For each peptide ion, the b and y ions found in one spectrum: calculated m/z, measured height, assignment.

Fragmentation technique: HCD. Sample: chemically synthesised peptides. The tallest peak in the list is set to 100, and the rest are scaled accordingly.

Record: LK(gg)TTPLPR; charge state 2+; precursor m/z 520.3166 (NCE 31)
175.119/2.0 = y1
272.172/8.0 = y2
356.229/10.0 = b2
385.256/1.0 = y3
457.277/5.0 = b3
463.775/16.0 = y7^2+
482.309/26.0 = y4
558.325/2.0 = b4
583.356/19.0 = y5
684.404/100.0 = y6
768.461/2.0 = b6
926.542/8.0 = y7

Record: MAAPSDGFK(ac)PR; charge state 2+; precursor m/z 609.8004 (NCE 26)
203.085/23.0 = b2
272.172/6.0 = y2
274.122/20.0 = b3
442.277/4.0 = y3
473.243/100.0 = y8^2+
508.762/33.0 = y9^2+
589.346/2.0 = y4
646.367/11.0 = y5
761.394/7.0 = y6
848.426/15.0 = y7
945.479/51.0 = y8
947.429/1.0 = b9
1016.516/10.0 = y9
1087.553/5.0 = y10

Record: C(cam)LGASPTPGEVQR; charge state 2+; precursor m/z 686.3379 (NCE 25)
175.119/6.0 = y1
274.122/28.0 = b2
303.178/3.0 = y2
331.143/33.0 = b3
402.181/24.0 = b4
402.246/4.0 = y3
442.235/5.0 = y8^2+
485.751/3.0 = y9^2+
489.213/29.0 = b5
549.781/3.0 = y11^2+
588.310/2.0 = y5
606.323/2.0 = y12^2+
685.363/32.0 = y6
687.313/8.0 = b7
786.410/5.0 = y7
883.463/100.0 = y8
970.495/47.0 = y9
1041.532/9.0 = y10
1069.498/1.0 = b11
1098.554/47.0 = y11

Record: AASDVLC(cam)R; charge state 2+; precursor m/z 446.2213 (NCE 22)
143.081/55.0 = b2
175.119/6.0 = y1
230.114/11.0 = b3
274.155/3.0 = y4^2+
335.150/17.0 = y2
345.140/9.0 = b4
375.184/25.0 = y6^2+
410.703/8.0 = y7^2+
444.209/10.0 = b5
448.234/57.0 = y3
547.302/28.0 = y4
557.293/2.0 = b6
662.329/25.0 = y5
749.361/100.0 = y6
820.398/6.0 = y7

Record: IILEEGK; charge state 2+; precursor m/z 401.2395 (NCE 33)
147.113/24.0 = y1
204.134/64.0 = y2
227.175/24.0 = b2
333.177/55.0 = y3
462.219/38.0 = y4
575.304/100.0 = y5
688.388/31.0 = y6

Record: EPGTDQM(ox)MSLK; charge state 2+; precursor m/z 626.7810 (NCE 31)
147.113/67.5 = y1
227.103/2.4 = b2
260.197/34.9 = y2
347.229/74.7 = y3
377.185/2.4 = y6^2+
434.699/9.6 = y7^2+
478.269/47.0 = y4
485.223/6.0 = y8^2+
513.733/4.8 = y9^2+
562.260/48.2 = y10^2+
625.305/48.2 = y5
753.363/61.4 = y6
775.293/1.2 = b7
868.390/100.0 = y7
969.438/12.0 = y8
1026.459/56.6 = y9

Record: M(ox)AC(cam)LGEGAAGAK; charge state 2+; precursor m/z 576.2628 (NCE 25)
147.113/5.0 = y1
218.150/3.0 = y2
219.080/41.0 = b2
275.171/9.0 = y3
346.208/9.0 = y4
379.110/53.0 = b3
417.246/3.0 = y5
467.227/23.0 = y10^2+
474.267/20.0 = y6
492.194/15.0 = b4
502.745/2.0 = y11^2+
549.216/3.0 = b5
603.310/12.0 = y7
660.331/100.0 = y8
678.259/5.0 = b6
773.415/58.0 = y9
806.317/2.0 = b8
877.354/2.0 = b9
933.446/76.0 = y10
1004.483/14.0 = y11